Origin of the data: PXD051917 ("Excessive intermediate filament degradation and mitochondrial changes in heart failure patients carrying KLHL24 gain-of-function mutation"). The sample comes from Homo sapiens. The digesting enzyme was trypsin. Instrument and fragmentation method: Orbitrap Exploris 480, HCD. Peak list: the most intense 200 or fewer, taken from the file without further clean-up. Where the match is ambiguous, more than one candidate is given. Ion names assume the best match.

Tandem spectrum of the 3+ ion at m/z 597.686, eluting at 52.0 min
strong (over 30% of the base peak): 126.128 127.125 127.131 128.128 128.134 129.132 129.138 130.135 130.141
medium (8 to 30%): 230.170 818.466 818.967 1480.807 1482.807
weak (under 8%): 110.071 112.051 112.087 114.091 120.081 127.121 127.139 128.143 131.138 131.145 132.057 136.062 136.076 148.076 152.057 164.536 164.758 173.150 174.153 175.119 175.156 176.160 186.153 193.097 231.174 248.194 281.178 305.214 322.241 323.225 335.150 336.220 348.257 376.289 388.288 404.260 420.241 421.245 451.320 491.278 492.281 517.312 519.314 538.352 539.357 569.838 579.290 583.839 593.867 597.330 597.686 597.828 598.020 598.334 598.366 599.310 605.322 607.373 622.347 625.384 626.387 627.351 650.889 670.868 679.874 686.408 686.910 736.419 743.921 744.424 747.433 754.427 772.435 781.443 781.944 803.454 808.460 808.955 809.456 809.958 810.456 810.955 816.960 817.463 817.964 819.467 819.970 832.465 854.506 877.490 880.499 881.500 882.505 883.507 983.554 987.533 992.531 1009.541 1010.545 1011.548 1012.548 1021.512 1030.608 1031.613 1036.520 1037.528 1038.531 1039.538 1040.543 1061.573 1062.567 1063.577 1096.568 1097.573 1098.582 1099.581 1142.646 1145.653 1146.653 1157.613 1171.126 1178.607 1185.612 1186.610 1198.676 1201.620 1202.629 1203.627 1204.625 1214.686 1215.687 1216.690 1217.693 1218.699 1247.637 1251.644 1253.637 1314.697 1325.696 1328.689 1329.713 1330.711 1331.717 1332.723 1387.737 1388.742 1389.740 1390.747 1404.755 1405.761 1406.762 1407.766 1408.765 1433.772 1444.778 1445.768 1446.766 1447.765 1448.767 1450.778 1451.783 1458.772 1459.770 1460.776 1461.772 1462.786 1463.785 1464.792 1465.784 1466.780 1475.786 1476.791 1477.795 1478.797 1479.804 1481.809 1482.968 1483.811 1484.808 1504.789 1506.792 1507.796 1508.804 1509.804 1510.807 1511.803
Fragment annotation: 451.320 [y1 +K(+304.21)] | 538.352 [y2 +S] | 625.384 [y3 +S] | 754.427 [y4 +E] | 593.867 [y5++ +K(+304.21)] | 650.889 [y6++ +N] | 686.408 [y7++ +A] | 420.241 [b1 +(+304.21)-D] | 491.278 [b2 +A] | 605.322 [b3 +N] | 519.314 [b4++ +K(+304.21)] | 583.839 [b5++ +E] | 627.351 [b6++ +S] | 670.868 [b7++ +S] | 607.373 [y3-H2O] | 736.419 [y4-H2O] | 597.686 [precursor+++] | 305.214 [cleaved tag] | 126.128 [tag reporter] | 127.121 [tag reporter] | 127.125 [tag reporter] | 127.131 [tag reporter] | 127.139 [tag reporter] | 128.128 [tag reporter] | 128.134 [tag reporter] | 128.143 [tag reporter] | 129.132 [tag reporter] | 129.138 [tag reporter] | 130.135 [tag reporter] | 130.141 [tag reporter] | 131.138 [tag reporter] | 131.145 [tag reporter] | 421.245 [b1 13C] | 492.281 [b2 13C] | 539.357 [y2 13C] | 598.020 [precursor+++ 13C] | 626.387 [y3 13C] | 686.910 [y7++ 13C]
Assignment: (+304.21)-DANK(+304.21)ESSK(+304.21) [0.90]
Theoretical neutral mass: 1790.0356 Da
Cleavages seen: 7 of 7
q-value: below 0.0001
Protein: Protein ENL (MLLT1, Q03111)
Taxon: Homo sapiens